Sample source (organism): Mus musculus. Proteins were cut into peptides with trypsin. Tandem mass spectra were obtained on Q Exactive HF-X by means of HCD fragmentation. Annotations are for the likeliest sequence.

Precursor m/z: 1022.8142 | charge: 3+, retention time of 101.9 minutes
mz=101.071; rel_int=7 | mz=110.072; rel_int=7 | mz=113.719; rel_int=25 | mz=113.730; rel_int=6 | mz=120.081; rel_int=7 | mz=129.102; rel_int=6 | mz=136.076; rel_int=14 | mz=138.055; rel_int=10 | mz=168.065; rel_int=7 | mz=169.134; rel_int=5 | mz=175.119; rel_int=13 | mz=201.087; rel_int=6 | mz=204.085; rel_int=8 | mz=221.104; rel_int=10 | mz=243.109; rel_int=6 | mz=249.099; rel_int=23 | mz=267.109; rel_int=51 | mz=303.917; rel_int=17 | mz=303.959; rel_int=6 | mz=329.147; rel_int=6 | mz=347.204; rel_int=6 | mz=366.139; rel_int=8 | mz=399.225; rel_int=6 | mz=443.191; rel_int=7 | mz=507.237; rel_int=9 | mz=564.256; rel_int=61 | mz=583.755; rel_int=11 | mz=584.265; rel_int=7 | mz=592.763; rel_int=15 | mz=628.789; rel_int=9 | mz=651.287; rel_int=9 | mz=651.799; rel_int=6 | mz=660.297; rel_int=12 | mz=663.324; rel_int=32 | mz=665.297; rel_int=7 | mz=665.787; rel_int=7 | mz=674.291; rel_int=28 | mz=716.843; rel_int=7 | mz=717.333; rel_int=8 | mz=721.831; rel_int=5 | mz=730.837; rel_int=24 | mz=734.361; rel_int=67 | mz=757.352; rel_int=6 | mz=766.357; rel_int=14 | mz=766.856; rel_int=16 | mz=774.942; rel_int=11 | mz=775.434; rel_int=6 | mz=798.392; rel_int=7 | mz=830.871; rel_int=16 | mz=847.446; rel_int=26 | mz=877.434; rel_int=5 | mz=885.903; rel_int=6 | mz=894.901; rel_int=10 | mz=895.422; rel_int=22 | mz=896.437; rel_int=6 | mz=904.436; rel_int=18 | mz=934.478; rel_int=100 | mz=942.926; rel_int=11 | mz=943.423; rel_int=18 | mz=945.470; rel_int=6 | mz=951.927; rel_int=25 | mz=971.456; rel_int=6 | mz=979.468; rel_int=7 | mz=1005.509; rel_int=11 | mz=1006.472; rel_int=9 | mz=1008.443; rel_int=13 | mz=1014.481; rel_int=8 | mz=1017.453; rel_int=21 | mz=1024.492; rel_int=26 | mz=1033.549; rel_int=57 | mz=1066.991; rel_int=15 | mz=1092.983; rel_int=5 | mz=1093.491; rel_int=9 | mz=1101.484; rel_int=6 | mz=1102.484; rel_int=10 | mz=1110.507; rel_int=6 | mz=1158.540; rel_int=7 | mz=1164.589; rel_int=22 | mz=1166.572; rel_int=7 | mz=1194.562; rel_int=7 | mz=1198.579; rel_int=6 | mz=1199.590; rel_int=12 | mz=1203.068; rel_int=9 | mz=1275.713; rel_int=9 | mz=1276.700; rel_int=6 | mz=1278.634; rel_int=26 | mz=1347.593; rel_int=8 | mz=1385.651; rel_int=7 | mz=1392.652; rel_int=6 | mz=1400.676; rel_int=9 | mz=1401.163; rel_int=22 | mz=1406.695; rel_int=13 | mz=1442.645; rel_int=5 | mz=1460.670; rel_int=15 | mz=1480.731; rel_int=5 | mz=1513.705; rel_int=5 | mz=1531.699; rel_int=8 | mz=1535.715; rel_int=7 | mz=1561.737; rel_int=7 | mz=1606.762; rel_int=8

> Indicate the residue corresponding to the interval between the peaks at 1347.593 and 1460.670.
Gap 113.077: leucine or isoleucine (L/I), residue mass 113.084.

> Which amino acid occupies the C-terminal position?
Arginine, symbol R.

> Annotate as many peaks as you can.
101.07  Q immonium
110.07  H immonium
120.08  F immonium
136.08  Y immonium
175.12  y1
201.09  internal AE
243.11  internal QN
249.10  b2-18
267.11  b2
329.15  internal AEQ
347.20  y3
443.19  internal AEQN
507.24  y4
564.26  y5
583.76  b9-18^2+
592.76  b9^2+
663.32  y6
665.30  b10-18^2+
665.79  b10-17^2+
674.29  b10^2+
717.33  y7-17
721.83  b11-18^2+
730.84  b11^2+
734.36  y7
757.35  b12-18^2+
766.36  b12^2+
766.86  b12^2+ isotope
830.87  b13^2+
847.45  y8
877.43  b7-18
885.90  b14-18^2+
894.90  b14^2+
934.48  y9
942.93  b15-18^2+
943.42  b15-17^2+
951.93  b15^2+
1006.47  b8-18
1008.44  b16-18^2+
1017.45  b16^2+
1024.49  b8
1033.55  y10
1066.99  b17^2+
1101.48  b18-18^2+
1110.51  b18^2+
1158.54  b19-17^2+
1164.59  y11
1278.63  y12
1347.59  b10
1400.68  y24^2+
1406.70  y13
1442.65  b11-18
1460.67  b11
1513.71  b12-18
1531.70  b12
1535.72  y14
1606.76  y15

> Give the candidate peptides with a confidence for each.
EHPDRFIEC(+57.02)YIAEQNMVSIAVGC(+57.02)ATR (secure, 99%)

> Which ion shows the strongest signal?
That's y9 at m/z 934.478, in other words the last 9 residues (SIAVGCATR), charge 1+.